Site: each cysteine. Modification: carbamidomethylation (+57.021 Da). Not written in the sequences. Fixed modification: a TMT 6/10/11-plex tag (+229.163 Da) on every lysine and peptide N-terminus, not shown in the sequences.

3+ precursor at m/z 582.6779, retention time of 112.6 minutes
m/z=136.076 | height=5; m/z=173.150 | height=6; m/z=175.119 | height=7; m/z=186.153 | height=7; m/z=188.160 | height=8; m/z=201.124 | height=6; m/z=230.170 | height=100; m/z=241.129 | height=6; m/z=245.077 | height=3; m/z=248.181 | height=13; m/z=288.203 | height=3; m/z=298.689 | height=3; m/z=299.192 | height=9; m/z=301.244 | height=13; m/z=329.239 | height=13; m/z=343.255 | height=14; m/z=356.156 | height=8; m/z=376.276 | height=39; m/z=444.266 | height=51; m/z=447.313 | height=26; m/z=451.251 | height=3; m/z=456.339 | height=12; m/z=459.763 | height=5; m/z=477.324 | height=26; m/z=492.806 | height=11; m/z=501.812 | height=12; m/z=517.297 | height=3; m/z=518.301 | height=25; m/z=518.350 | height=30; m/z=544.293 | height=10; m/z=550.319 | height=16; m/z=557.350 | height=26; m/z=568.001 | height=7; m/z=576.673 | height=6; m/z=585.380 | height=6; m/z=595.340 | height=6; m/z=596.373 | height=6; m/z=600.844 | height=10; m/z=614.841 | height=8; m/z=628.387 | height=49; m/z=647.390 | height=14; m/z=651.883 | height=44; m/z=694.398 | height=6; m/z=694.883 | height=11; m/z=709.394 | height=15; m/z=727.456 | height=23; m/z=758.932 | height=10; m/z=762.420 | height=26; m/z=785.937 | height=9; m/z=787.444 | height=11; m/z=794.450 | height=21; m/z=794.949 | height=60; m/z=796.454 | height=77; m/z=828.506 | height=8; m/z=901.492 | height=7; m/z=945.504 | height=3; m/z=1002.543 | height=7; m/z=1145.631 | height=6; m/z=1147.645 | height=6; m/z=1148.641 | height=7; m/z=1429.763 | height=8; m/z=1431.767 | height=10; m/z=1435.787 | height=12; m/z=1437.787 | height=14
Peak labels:
376.276  y1
447.313  y2
518.350  y3
647.390  y4
762.420  y5
459.763  y6^2
595.340  y9^2
651.883  y10^2
709.394  y11^2
329.239  b1
444.266  b2
557.350  b3
628.387  b4
727.456  b5
828.506  b6
492.806  b7^2
550.319  b8^2
614.841  b9^2
901.492  y6-NH3
451.251  y6-NH3^2
1002.543  y7-NH3
301.244  a1
576.673  parent-H2O^3
201.124  internal VT
245.077  internal DE
230.170  intact tag
Best match: VDLAVTRDEAAK (confident, 99%)
PTMs: only the fixed ones
Monoisotopic mass: 1745.0089 Da
Precursor mass error: +1.7 ppm
Matched intensity: 54%
Cleavages seen: 11 of 11
Species: Homo sapiens

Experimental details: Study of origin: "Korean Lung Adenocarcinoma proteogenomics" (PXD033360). Sample source (organism): Homo sapiens. The sample: material: lung tissue; clinical group: never-smoker lung adenocarcinoma without EGFR or ALK alteration; extract: tryptic peptides, high-pH reversed-phase fraction, global proteome; fraction: 10. Protease for the digest: trypsin. Spectra were recorded on Q Exactive using HCD fragmentation.